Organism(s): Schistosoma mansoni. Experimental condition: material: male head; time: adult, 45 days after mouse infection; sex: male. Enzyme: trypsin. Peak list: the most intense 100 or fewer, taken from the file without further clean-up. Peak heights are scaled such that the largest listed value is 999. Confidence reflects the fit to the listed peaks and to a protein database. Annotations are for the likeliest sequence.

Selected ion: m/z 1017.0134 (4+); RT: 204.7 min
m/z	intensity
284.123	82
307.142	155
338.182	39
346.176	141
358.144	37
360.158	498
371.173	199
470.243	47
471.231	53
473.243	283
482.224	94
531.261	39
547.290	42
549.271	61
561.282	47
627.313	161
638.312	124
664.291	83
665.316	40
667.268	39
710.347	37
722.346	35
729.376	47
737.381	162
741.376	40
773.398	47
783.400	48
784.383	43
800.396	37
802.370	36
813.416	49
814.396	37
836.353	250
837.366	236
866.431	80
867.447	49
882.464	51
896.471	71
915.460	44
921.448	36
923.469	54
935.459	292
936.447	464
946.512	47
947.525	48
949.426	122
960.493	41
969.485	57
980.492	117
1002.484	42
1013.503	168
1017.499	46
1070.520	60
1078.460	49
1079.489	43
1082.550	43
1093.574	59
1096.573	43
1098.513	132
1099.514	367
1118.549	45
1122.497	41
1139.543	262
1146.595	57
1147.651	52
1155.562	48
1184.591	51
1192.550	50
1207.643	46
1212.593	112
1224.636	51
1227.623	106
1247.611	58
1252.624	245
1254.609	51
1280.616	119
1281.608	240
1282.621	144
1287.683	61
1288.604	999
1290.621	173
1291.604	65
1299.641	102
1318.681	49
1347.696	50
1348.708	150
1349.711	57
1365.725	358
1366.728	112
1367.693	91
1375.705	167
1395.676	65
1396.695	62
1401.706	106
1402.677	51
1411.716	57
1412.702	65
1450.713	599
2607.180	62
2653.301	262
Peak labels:
  307.142 y2
  338.182 int. ISH
  371.173 int. LPC[+57.0215]
  470.243 int. PC[+57.0215]LV
  531.261 y4-H2O
  549.271 y4
  664.291 y5
  722.346 b7
  836.353 y7
  837.366 b8
  936.447 b9
  949.426 y8
  1070.520 b20-NH3^2+
  1078.460 y9
  1098.513 b21-H2O^2+
  1099.514 b10
  1155.562 b22-NH3^2+
  1184.591 a11
  1212.593 b11
  1281.608 b12-H2O
  1282.621 b12-H2O iso1
  1288.604 y11
  1299.641 b12
  1395.676 b13-NH3
  1401.706 y12
  1412.702 b13
  2653.301 y24
Rank 1: GIHGIN[+0.9840]EDVYLSLPC[+57.0215]LVTSSGISHLIPLELGDDELC[+57.0215]K [80%]